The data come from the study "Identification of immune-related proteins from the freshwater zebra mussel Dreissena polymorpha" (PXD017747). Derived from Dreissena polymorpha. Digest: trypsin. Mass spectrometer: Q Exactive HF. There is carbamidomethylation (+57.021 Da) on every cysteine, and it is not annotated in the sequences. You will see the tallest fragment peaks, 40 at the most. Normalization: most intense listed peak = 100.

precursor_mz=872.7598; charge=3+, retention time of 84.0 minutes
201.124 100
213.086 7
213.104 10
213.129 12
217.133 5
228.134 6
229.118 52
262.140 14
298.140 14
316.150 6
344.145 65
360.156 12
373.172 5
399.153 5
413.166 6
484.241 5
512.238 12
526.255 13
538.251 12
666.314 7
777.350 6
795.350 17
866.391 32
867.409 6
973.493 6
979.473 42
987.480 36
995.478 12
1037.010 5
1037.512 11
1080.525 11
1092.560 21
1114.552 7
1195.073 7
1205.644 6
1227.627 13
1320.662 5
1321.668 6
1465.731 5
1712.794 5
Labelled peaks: 262.140 y2 +DK | 538.251 y4 +FE | 666.314 y5 +Q | 795.350 y6 +E | 866.391 y7 +A | 979.473 y8 +L | 1092.560 y9 +I | 1205.644 y10 +I | 1320.662 y11 +D | 987.480 y16^2+ | 1037.010 y17^2+ +V | 1080.525 y18^2+ +S | 229.118 b2 +DL | 344.145 b3 +D | 373.172 y3-H2O | 777.350 y6-H2O | 526.255 b5-H2O | 201.124 a2 | 316.150 a3 | 1037.512 y17^2+ iso1 | 1321.668 y11 iso1
Proposed sequence: DLDLSVPDYQKDIILAEQFEDK + a sodium ion in place of a proton (+21.982 Da) (site open)
Estimated confidence: very likely
Protein match: Reelin (DPMN_004902, A0A9D4RW06) | Position in protein: 515-536 | Species: Dreissena polymorpha | Neutral mass: 2615.258 Da